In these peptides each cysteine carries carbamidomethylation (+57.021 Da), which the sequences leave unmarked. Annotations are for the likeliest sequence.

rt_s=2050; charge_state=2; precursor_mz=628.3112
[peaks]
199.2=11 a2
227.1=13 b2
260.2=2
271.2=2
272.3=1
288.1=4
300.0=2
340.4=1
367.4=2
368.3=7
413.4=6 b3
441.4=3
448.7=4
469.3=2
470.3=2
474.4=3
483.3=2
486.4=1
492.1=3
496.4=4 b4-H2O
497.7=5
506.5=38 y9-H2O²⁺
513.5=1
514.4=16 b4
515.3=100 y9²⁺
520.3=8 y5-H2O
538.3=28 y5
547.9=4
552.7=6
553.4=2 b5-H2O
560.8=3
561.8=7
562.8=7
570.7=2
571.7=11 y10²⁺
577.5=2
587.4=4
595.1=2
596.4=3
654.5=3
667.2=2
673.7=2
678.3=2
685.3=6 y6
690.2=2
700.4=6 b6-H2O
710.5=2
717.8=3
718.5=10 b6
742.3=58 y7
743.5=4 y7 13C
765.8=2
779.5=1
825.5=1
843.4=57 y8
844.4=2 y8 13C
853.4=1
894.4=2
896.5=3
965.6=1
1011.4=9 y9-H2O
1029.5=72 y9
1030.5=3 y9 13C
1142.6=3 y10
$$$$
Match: ILWTGM[Oxidation]PHGLD
Conf.: 99%
Chemical formula: C57H86N14O16S; Monoisotopic mass: 1254.6067 Da; Mass error: +0.9 ppm; Intensity explained: 80%; Bond coverage: 6 of 10; Protein: Lipoprotein (MXAN_2710, Q1D8U6); Specificity: one end was not made by the enzyme

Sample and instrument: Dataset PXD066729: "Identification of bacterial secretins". Cell envelopes isolated by mechanical breakage and differential centrifugation, Triton X-100 autolysis, ultracentrifugation, CsCl and sucrose gradients; nozzle-enriched fractions or SDS-PAGE bands trypsin-digested; label-free LC-MS/MS on Orbitrap Elite. Sample details: material: cell envelope. Protease used: trypsin. Mass spectrometer: LTQ Orbitrap Elite. Fragmentation method: CID. Low-resolution MS/MS; allow 0.5 m/z on fragment masses.